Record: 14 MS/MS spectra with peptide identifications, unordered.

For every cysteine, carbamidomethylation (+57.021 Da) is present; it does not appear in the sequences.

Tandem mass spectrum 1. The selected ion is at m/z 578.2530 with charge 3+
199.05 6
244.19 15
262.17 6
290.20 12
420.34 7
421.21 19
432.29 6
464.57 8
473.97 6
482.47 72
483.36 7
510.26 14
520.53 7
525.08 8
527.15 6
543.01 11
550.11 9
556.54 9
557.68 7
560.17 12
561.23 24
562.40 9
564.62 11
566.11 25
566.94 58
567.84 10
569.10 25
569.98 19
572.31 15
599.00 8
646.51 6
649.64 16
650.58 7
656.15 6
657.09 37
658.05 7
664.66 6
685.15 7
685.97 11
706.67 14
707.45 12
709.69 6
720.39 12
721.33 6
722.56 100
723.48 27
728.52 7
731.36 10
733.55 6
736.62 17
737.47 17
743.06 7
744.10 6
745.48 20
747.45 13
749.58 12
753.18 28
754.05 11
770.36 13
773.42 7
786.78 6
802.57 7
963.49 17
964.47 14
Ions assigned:
- y(2) +PK, 244.19
- y(4) +HE, 510.26
- y(6) +NI, 737.47
- y(8) +PE, 963.49
- y(8)^2+, 482.47
- y(10)^2+ +YW, 657.09
- y(11)^2+ +M, 722.56
- b(2) +CE, 290.20
- b(3) +M, 421.21
- b(5) +YW, 770.36
- b(11)^2+, 745.48
- y(6)-NH3, 720.39
- a(2), 262.17
- precursor-H2O^3+, 572.31
- y(6)-NH3 isotope, 721.33
Shortlist:
- CEMYWPENIHEPK (confidence 0.99)
Modified residues: only the fixed ones
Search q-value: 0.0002

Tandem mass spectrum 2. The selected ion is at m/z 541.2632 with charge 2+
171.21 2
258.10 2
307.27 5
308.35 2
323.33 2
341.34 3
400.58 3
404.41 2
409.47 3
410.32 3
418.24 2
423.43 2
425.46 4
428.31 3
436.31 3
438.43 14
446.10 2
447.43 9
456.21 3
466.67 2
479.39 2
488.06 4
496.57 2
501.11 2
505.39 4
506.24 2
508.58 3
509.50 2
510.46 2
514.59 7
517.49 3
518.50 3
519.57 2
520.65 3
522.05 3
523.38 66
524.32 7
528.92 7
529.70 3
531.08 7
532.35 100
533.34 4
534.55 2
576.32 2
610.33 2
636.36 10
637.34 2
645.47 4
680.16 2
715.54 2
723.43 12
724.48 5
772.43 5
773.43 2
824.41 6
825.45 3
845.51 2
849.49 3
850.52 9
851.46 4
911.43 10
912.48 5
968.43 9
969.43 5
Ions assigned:
- y(2) +CK, 307.27
- y(3) +E, 436.31
- y(4) +S, 523.38
- y(5) +I, 636.36
- y(6) +S, 723.43
- y(7) +T, 824.41
- y(8) +S, 911.43
- y(8)^2+, 456.21
- y(9) +G, 968.43
- b(2) +IG, 171.21
- y(8)-H2O^2+, 447.43
- b(4)-H2O, 341.34
- b(5)-H2O, 428.31
- precursor-H2O^2+, 532.35
- y(4) isotope, 524.32
- y(5) isotope, 637.34
- y(6) isotope, 724.48
- y(7) isotope, 825.45
- y(8) isotope, 912.48
- y(9) isotope, 969.43
Shortlist:
- IGSTSISECK (confidence 0.99)
Modified residues: only the fixed ones
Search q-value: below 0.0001

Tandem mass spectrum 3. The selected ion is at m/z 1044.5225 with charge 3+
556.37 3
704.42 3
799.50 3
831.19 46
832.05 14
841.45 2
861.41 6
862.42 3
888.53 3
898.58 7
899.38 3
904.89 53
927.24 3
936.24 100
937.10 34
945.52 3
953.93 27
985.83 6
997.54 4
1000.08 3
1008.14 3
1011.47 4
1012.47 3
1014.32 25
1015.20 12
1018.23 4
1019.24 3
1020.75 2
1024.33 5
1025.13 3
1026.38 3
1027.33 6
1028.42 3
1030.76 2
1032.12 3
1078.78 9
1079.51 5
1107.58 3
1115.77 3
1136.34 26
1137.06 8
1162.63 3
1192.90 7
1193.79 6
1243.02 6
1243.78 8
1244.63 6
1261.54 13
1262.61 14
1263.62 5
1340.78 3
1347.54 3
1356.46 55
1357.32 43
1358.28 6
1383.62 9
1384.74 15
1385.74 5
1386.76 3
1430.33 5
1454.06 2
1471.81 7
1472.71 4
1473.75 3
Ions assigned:
- y(7), 799.50
- y(9) +PD, 1011.47
- y(15)^2+, 831.19
- y(17)^2+ +PI, 936.24
- y(19)^2+ +GV, 1014.32
- y(20)^2+ +E, 1078.78
- y(21)^2+ +D, 1136.34
- y(25)^2+, 1356.46
- y(25)^3+, 904.89
- y(26)^3+ +F, 953.93
- b(8), 861.41
- b(11) +DEG, 1162.63
- b(12) +V, 1261.54
- b(14) +PI, 1471.81
- y(5)-H2O, 556.37
- b(8) isotope, 862.42
- b(14) isotope, 1472.71
Shortlist:
- AAMFPETLDEGVPIPSTQVHPDQPTAVQR (confidence 0.90)
Modified residues: none
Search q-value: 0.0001

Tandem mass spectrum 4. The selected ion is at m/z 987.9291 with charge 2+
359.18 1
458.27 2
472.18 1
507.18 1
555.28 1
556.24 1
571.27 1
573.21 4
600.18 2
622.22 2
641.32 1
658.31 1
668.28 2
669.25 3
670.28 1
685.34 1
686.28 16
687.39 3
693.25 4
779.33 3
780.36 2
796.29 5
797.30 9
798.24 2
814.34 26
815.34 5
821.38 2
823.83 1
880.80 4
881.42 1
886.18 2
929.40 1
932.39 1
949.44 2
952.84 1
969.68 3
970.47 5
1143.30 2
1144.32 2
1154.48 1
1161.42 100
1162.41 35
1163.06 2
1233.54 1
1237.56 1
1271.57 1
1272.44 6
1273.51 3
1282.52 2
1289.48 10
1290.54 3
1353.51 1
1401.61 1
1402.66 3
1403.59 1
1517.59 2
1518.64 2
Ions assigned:
- y(6), 622.22
- y(7) +A, 693.25
- y(8) +Q, 821.38
- y(9) +Q, 949.44
- y(11) +PD, 1161.42
- y(12) +Q, 1289.48
- y(13) +L, 1402.66
- y(14) +D, 1517.59
- y(16)^2+ +NE, 880.80
- b(4), 458.27
- b(5) +D, 573.21
- b(6) +L, 686.28
- b(7) +Q, 814.34
- b(10) +PDQ, 1154.48
- b(11) +Q, 1282.52
- y(12)-NH3, 1272.44
- b(6)-NH3, 669.25
- b(7)-H2O, 796.29
- b(7)-NH3, 797.30
- b(6)-NH3 isotope, 670.28
- b(6) isotope, 687.39
- b(7)-NH3 isotope, 798.24
- b(7) isotope, 815.34
- y(11) isotope, 1162.41
- y(12)-NH3 isotope, 1273.51
- y(12) isotope, 1290.54
- y(13) isotope, 1403.59
- y(14) isotope, 1518.64
Shortlist:
- DVNEDLQPDQQADDSTGK (confidence 0.99)
Modified residues: none
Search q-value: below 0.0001

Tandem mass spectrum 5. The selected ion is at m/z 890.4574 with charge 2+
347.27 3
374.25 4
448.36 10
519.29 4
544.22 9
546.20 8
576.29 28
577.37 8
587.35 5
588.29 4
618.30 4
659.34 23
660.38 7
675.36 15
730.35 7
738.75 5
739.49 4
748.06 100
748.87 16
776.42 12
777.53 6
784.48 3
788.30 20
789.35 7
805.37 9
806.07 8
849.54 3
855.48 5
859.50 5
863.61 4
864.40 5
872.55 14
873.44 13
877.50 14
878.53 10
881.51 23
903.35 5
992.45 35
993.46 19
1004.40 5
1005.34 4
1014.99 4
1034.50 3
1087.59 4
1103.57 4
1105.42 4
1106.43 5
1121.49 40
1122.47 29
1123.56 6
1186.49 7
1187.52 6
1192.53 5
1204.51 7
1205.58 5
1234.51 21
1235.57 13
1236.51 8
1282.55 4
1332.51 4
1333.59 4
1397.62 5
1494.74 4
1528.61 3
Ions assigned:
- y(3) +ISK, 347.27
- y(4) +T, 448.36
- y(5) +A, 519.29
- y(6) +G, 576.29
- y(7) +V, 675.36
- y(8) +T, 776.42
- y(9) +T, 877.50
- y(10) +D, 992.45
- y(11) +E, 1121.49
- y(12) +L, 1234.51
- y(13) +Y, 1397.62
- y(14) +P, 1494.74
- y(14)^2+, 748.06
- y(15)^2+ +D, 805.37
- b(5), 546.20
- b(6) +L, 659.34
- b(7) +E, 788.30
- b(8) +D, 903.35
- b(9) +T, 1004.40
- b(10) +T, 1105.42
- b(11) +V, 1204.51
- b(13) +GA, 1332.51
- y(9)-H2O, 859.50
- y(11)-H2O, 1103.57
- b(10)-H2O, 1087.59
- b(11)-H2O, 1186.49
- b(15)-H2O, 1528.61
- precursor-H2O^2+, 881.51
- y(6) isotope, 577.37
- b(6) isotope, 660.38
- y(8) isotope, 777.53
- b(7) isotope, 789.35
- y(10) isotope, 993.46
- y(11) isotope, 1122.47
- b(11) isotope, 1205.58
- y(12) isotope, 1235.57
- b(13) isotope, 1333.59
Shortlist:
- IGDPYLEDTTVGATISK (confidence 0.99)
Modified residues: none
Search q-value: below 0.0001

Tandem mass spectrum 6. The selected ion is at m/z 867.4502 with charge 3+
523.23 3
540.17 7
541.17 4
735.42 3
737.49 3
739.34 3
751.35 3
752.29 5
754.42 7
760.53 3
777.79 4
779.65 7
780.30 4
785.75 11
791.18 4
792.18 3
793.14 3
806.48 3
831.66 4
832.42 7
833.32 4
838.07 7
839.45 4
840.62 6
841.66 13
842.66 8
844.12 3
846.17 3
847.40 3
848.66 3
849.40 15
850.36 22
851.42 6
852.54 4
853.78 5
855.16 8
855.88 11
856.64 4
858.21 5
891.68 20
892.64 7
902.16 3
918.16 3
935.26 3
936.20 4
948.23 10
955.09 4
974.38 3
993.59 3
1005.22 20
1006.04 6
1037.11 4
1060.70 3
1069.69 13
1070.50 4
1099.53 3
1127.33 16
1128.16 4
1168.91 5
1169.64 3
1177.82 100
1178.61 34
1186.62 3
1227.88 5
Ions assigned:
- y(15)^2+, 891.68
- y(16)^2+ +L, 948.23
- y(17)^2+ +N, 1005.22
- y(18)^2+ +E, 1069.69
- y(19)^2+ +D, 1127.33
- y(20)^2+ +T, 1177.82
- y(20)^3+, 785.75
Shortlist:
- FVTDENLVQVLLEEIVCSTVHR (confidence 0.90)
Modified residues: only the fixed ones
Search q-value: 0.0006

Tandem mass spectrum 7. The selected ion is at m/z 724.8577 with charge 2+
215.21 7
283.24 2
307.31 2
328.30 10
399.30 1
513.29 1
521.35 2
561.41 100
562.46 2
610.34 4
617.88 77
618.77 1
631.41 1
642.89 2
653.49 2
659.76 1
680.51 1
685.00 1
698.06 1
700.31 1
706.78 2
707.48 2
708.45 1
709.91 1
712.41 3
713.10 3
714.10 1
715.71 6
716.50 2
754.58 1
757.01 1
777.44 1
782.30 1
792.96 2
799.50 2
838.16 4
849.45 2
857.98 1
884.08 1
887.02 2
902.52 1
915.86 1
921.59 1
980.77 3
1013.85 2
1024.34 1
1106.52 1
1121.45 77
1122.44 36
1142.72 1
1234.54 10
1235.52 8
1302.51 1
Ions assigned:
- y(7), 838.16
- y(9) +PW, 1121.45
- y(9)^2+, 561.41
- y(10) +L, 1234.54
- y(10)^2+, 617.88
- b(2) +TI, 215.21
- b(3) +L, 328.30
- precursor-H2O^2+, 715.71
- y(9) isotope, 1122.44
- y(10) isotope, 1235.52
Shortlist:
- TILPWDSDTICK (confidence 0.99)
Modified residues: only the fixed ones
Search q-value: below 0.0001

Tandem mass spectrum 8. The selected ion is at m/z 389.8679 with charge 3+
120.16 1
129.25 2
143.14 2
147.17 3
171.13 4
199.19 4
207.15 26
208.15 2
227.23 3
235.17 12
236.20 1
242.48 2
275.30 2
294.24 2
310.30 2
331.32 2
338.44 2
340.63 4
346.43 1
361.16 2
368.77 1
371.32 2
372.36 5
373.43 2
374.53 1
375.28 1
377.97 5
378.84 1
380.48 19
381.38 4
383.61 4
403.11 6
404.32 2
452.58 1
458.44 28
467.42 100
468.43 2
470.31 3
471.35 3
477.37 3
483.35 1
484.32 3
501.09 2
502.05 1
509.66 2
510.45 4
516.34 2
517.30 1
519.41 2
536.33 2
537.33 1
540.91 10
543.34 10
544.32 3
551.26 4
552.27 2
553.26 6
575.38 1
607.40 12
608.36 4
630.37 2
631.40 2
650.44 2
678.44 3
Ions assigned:
- y(1) +K, 147.17
- y(8)^2+, 467.42
- y(9)^2+ +F, 540.91
- b(2) +SF, 235.17
- y(8)-H2O^2+, 458.44
- a(2), 207.15
Shortlist:
- SFEELTGEKK (confidence 0.98)
Modified residues: none
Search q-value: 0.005

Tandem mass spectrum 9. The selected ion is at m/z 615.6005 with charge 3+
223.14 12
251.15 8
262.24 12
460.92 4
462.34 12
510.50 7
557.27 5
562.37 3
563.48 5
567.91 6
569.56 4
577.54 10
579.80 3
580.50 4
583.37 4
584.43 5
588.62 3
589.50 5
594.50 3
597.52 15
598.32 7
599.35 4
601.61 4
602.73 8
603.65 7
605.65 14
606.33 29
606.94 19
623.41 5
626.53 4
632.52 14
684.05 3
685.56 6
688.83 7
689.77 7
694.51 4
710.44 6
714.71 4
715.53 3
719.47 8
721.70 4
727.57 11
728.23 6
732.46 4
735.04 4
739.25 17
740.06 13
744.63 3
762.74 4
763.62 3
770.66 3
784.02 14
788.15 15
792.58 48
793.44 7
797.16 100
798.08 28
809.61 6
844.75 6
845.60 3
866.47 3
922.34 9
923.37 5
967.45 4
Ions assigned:
- y(2) +SR, 262.24
- y(5) +FVD, 623.41
- y(7)^2+ +YH, 462.34
- y(10)^2+ +GRD, 626.53
- y(11)^2+ +D, 684.05
- y(12)^2+ +A, 719.47
- y(13)^2+ +E, 784.02
- y(14)^3+ +Y, 577.54
- b(8), 922.34
- b(13)^2+, 792.58
- y(5)-NH3, 606.33
- a(2), 251.15
Shortlist:
- DYEADGRDYHFVDSR (confidence 0.99)
Modified residues: none
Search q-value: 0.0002

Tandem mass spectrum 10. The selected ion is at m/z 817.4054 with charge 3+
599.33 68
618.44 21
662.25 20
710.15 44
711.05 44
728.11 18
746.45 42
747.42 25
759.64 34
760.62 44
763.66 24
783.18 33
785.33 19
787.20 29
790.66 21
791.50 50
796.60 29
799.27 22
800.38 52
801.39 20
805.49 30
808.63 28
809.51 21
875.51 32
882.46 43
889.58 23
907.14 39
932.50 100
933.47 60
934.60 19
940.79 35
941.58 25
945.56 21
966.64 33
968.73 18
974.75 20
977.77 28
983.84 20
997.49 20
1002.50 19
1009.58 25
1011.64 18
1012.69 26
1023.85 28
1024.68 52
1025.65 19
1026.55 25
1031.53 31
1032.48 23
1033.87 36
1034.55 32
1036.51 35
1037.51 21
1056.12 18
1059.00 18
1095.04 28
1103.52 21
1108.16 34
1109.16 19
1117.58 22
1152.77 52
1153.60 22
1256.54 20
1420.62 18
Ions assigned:
- y(6), 618.44
- y(8) +QE, 875.51
- y(9) +G, 932.50
- y(10) +V, 1031.53
- y(12)^2+ +QY, 662.25
- y(18)^2+, 1034.55
- b(9), 997.49
- b(11) +MQ, 1256.54
- b(17)^2+, 974.75
- b(18)^2+ +V, 1023.85
- b(21)^2+ +SVA, 1152.77
- b(20)-H2O^2+, 1108.16
- y(9) isotope, 933.47
- y(10) isotope, 1032.48
Shortlist:
- LAPTWEDLAMQYVGQEDVSVAK (confidence 0.90)
Modified residues: none
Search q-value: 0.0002

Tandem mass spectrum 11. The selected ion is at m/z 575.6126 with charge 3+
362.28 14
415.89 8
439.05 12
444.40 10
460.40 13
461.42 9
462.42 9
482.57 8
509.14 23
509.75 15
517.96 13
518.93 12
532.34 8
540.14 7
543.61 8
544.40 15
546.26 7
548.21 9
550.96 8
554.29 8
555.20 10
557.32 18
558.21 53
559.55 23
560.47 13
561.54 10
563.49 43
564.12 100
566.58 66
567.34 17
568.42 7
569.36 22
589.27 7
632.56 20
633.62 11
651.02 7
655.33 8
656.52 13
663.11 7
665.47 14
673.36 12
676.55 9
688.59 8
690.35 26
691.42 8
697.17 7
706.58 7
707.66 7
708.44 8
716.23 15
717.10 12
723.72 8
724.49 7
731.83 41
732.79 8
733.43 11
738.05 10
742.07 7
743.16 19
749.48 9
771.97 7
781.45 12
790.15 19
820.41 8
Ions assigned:
- y(4), 460.40
- y(5) +E, 589.27
- y(6) +T, 690.35
- b(6), 673.36
- b(7) +F, 820.41
- b(15)^2+, 790.15
- b(5)-H2O, 554.29
- b(6)-H2O, 655.33
- y(6) isotope, 691.42
Shortlist:
- HSFLSTFGSATEQANK (confidence 0.99)
Modified residues: none
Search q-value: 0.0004

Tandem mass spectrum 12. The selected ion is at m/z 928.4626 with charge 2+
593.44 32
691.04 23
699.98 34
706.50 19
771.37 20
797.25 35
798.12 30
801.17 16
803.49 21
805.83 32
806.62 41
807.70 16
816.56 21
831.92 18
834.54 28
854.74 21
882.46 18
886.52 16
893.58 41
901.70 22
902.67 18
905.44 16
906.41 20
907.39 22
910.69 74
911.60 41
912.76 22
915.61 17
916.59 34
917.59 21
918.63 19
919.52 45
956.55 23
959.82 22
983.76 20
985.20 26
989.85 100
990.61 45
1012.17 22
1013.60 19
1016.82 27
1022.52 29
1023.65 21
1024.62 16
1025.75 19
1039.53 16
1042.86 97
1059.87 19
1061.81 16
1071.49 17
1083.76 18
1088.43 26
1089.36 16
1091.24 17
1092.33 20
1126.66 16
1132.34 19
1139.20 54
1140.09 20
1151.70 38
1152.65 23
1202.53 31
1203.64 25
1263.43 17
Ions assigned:
- y(5), 593.44
- y(6) +I, 706.50
- y(7) +Q, 834.54
- y(10) +EST, 1151.70
- b(10), 1022.52
- y(7)-H2O, 816.56
- precursor-H2O^2+, 919.52
- b(10) isotope, 1023.65
- y(10) isotope, 1152.65
Shortlist:
- NIDSGSMESTQISFVLK (confidence 0.90)
Modified residues: none
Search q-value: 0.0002

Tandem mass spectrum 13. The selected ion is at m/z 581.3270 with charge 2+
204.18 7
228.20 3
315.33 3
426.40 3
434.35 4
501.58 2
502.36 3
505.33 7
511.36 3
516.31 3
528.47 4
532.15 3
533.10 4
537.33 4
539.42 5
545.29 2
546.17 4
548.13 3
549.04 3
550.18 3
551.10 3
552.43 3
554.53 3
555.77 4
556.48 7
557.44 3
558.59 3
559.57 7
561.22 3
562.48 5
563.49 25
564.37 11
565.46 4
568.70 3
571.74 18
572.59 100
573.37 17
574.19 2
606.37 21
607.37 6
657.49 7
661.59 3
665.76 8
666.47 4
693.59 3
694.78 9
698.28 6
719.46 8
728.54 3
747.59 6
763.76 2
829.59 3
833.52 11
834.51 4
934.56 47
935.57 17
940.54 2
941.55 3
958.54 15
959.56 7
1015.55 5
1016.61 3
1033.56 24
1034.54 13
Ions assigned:
- y(2) +GK, 204.18
- y(4) +TE, 434.35
- y(5) +A, 505.33
- y(6) +T, 606.37
- y(7) +I, 719.46
- y(8) +N, 833.52
- y(9) +T, 934.56
- y(10) +V, 1033.56
- b(2) +KV, 228.20
- b(5) +TNI, 556.48
- b(6) +T, 657.49
- b(7) +A, 728.54
- b(8) +T, 829.59
- b(9) +E, 958.54
- y(3)-H2O, 315.33
- b(4)-NH3, 426.40
- b(5)-NH3, 539.42
- b(9)-H2O, 940.54
- b(9)-NH3, 941.55
- precursor-H2O^2+, 572.59
- b(5) isotope, 557.44
- y(6) isotope, 607.37
- y(8) isotope, 834.51
- y(9) isotope, 935.57
- b(9) isotope, 959.56
- y(10) isotope, 1034.54
Shortlist:
- KVTNITATEGK (confidence 0.99)
Modified residues: none
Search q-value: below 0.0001

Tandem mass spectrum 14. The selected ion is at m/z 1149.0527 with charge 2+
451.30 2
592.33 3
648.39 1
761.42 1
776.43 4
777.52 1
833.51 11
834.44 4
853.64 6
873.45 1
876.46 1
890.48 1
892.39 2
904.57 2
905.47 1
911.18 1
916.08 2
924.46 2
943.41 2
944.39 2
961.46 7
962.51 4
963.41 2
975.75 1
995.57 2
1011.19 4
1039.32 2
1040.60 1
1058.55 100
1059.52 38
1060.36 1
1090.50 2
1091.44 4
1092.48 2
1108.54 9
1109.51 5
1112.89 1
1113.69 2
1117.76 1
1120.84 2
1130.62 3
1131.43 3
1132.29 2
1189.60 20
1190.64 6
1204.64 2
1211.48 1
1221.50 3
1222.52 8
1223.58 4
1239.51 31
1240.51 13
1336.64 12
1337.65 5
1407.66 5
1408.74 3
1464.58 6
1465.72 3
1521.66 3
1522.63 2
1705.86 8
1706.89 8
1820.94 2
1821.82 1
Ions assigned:
- y(3) +YLR, 451.30
- y(7), 833.51
- y(8) +A, 904.57
- y(10) +PG, 1058.55
- y(11) +M, 1189.60
- y(12) +F, 1336.64
- y(13) +A, 1407.66
- y(16) +PSN, 1705.86
- y(16)^2+, 853.64
- y(19)^2+ +AED, 1011.19
- b(5), 592.33
- b(10), 1108.54
- b(11) +M, 1239.51
- b(14) +PGA, 1464.58
- b(9)-NH3, 944.39
- b(10)-H2O, 1090.50
- b(10)-NH3, 1091.44
- b(11)-H2O, 1221.50
- b(11)-NH3, 1222.52
- y(7) isotope, 834.44
- y(8) isotope, 905.47
- y(10) isotope, 1059.52
- b(10)-NH3 isotope, 1092.48
- b(10) isotope, 1109.51
- y(11) isotope, 1190.64
- b(11)-NH3 isotope, 1223.58
- b(11) isotope, 1240.51
- y(12) isotope, 1337.65
- y(13) isotope, 1408.74
- b(14) isotope, 1465.72
- y(16) isotope, 1706.89
Shortlist:
- IYAEDPSNAFMPGAGPLDYLR (confidence 0.99)
Modified residues: none
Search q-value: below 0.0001

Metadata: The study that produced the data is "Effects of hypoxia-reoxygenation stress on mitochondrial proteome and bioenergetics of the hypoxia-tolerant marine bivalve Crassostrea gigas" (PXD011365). Organism of origin: Magallana gigas. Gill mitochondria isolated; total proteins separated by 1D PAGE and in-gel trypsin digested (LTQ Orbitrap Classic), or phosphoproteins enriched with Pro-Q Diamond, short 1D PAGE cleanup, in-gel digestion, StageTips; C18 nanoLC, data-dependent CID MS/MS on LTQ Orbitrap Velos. Digest: trypsin. The fragment scans are low resolution (about ±0.5 m/z).